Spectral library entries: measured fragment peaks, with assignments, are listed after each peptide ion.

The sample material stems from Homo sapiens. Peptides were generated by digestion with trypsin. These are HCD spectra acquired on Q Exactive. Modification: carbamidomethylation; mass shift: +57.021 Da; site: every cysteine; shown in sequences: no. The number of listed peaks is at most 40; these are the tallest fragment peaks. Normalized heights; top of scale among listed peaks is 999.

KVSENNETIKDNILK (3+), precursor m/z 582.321
129.103 999 y1-H2O
130.087 231 y1-NH3
136.076 71
147.113 347 y1
157.134 45
159.077 51
175.120 71
183.150 123
187.108 40 internal-VS
211.144 41 b2-NH3
228.171 49 b2
230.078 40 internal-DN
242.187 40 y2-H2O
260.198 165 y2
272.173 215
274.104 113
471.257 66 internal-IKDN
487.329 48 y4
576.648 112 precursor-NH3+++
602.353 116 y5
651.358 59 y11++
651.859 62 y11++ M+1
672.335 46 b6
678.331 46 b12-NH3++
686.841 118 b12++
729.390 59
730.446 148 y6
743.886 41
750.886 61 y13-NH3++
759.397 290 y13++
791.418 88 b14-NH3++
800.425 52 y14-NH3++
801.374 46 b7
808.931 124 y14++
809.432 152 y14++ M+1
843.533 80 y7
890.487 41
902.424 65 b8
944.580 104 y8
1015.508 71 b9
Chance of being right: 0.99

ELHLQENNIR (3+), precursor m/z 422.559
120.081 432
129.103 290
136.076 298
147.114 74
157.098 99
175.120 704 y1
184.601 72
197.129 98
240.135 85
244.166 363
251.151 170 internal-LH
288.204 471 y2
334.188 201
335.174 109
352.655 122
362.183 999 b3-H2O
368.194 142
378.239 160
380.194 176 b3
383.682 69
385.221 121 y3-NH3
402.247 520 y3
447.273 168
475.267 675 b4-H2O
482.238 72
492.294 281 internal-LHLQ
499.264 172 y4-NH3
516.291 391 y4
527.257 99
530.331 75
593.270 135
603.331 270 b5-H2O
627.386 291
628.304 107 y5-NH3
638.328 151
645.333 137 y5
658.416 111
695.349 230
704.301 102
732.367 86 b6-H2O
Chance of being right: 0.99

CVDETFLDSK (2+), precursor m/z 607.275
120.081 110 imm. F
129.103 196 y1-H2O
130.087 75 y1-NH3
133.044 155 a1
136.076 202
141.066 141
141.103 102
145.098 81
147.113 150 y1
153.066 76
165.103 82
169.098 82
175.120 92
193.098 88
198.088 249
201.124 106
215.086 142
228.135 75
232.112 999 a2
234.145 220 y2
249.160 108
260.107 127 b2
274.188 65
346.125 67 internal-DET
349.173 140 y3
375.134 70 b3
462.257 101 y4
491.286 225
500.291 68
609.326 97 y5
690.405 106
700.364 92
710.375 114 y6
745.411 67
789.474 125
839.413 81 y7
902.520 93
937.455 86
954.443 411 y8
981.564 370
Chance of being right: 0.99

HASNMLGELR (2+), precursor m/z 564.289
120.081 261
129.103 571
130.087 146
136.076 318
143.082 89
147.113 270
157.134 82
161.093 102
171.077 69
171.150 104
173.129 128
175.120 339 y1
181.109 399 a2
185.166 81
189.088 138
199.145 82
201.124 120
209.104 999 b2
227.104 97
234.145 84
283.145 66
284.162 90
288.204 283 y2
328.196 158
369.226 82
474.269 120 y4
547.272 70
555.281 285 precursor-H2O++
587.353 75 y5
668.326 71
669.331 103
712.376 90
718.395 73 y6
824.419 108
825.417 291
832.439 145 y7
901.461 103 y8-H2O
919.470 987 y8
938.502 115
990.507 696 y9
Chance of being right: 0.99

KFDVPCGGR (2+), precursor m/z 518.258
120.081 760 imm. F
129.103 999
130.087 203
132.077 149
136.076 326
142.069 158
147.113 442
159.077 144
175.120 290 y1
177.103 119
187.091 470
190.073 111
193.098 298
205.098 200
207.114 162
226.083 146
227.103 118
235.094 328
235.108 138
243.110 373
276.156 117
288.204 232
356.194 110
373.209 713
435.233 198
469.280 142
491.285 150
500.285 115
546.247 685 y5
619.379 110
645.312 361 y6
688.364 187
723.369 177
729.398 195
760.342 508 y7
802.408 243
805.445 139
907.411 447 y8
934.486 283
1047.571 182
Chance of being right: 0.99